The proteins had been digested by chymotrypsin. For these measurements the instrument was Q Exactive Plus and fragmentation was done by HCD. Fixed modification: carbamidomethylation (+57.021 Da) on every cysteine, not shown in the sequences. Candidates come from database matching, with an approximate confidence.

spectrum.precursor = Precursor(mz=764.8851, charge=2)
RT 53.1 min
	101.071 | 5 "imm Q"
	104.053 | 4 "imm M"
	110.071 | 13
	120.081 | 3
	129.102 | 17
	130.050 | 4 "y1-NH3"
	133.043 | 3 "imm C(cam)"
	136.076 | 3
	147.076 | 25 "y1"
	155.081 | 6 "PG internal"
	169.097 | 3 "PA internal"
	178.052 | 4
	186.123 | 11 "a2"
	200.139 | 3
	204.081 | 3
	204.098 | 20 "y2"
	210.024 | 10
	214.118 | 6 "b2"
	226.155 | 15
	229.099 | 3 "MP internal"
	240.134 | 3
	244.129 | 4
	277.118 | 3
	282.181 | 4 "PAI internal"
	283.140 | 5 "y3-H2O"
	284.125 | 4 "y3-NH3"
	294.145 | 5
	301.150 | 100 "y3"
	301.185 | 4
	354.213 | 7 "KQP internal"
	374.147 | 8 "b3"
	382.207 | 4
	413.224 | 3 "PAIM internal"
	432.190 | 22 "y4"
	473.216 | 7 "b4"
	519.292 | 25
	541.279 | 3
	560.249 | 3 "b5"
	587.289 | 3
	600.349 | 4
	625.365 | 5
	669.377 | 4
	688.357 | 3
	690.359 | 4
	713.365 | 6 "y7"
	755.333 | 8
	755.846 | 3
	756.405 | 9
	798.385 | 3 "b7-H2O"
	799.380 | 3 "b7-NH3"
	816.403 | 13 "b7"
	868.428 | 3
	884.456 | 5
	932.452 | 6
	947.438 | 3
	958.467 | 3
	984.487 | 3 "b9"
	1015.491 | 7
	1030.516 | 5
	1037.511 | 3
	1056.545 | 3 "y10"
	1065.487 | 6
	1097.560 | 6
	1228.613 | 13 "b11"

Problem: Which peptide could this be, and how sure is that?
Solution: NVCVSKQPAIMPGQ
Confidence: 99%

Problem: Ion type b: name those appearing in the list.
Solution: b2, b3, b4, b5, b7, b9 and b11.

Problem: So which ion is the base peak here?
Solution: The signal at m/z 301.150 is annotated y3: the last 3 residues (PGQ), charge 1+.

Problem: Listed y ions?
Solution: y1, y2, y3, y4, y7 and y10.